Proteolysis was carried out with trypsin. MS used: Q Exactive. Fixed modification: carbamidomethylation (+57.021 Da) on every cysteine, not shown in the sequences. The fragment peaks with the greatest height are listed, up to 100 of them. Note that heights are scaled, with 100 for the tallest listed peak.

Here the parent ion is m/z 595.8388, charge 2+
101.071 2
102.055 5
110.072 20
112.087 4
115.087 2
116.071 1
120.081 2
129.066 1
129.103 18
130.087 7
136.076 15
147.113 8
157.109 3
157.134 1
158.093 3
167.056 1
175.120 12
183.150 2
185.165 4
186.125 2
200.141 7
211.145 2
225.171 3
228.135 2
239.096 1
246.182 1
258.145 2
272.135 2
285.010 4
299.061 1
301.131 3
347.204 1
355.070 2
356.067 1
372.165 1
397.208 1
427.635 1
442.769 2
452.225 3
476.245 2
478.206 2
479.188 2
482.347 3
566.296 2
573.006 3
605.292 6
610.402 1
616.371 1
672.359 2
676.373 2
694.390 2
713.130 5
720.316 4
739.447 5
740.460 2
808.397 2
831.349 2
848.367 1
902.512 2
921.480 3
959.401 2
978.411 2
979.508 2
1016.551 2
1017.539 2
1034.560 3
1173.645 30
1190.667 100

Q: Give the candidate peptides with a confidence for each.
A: {"RLIVQEYNR": 0.99}

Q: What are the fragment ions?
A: 101.071: Imm-Q, 102.055: Imm-E, 112.087: Imm-R-NH3, 136.076: Imm-Y, 157.109: y1-H2O, 158.093: y1-NH3, 175.120: y1, 272.135: y2-NH3, 452.225: y3, 482.347: b4, 610.402: b5, 739.447: b6, 808.397: y6, 902.512: b7, 921.480: y7, 1016.551: b8, 1017.539: y8-NH3, 1034.560: y8, 1190.667: prec
Looks chimeric with: KHDVTIIEQDEETAR, charge 3, m/z 595.30; its peaks: 347.204: y3, 476.245: y4, 605.292: y5, 694.390: b6, 720.316: y6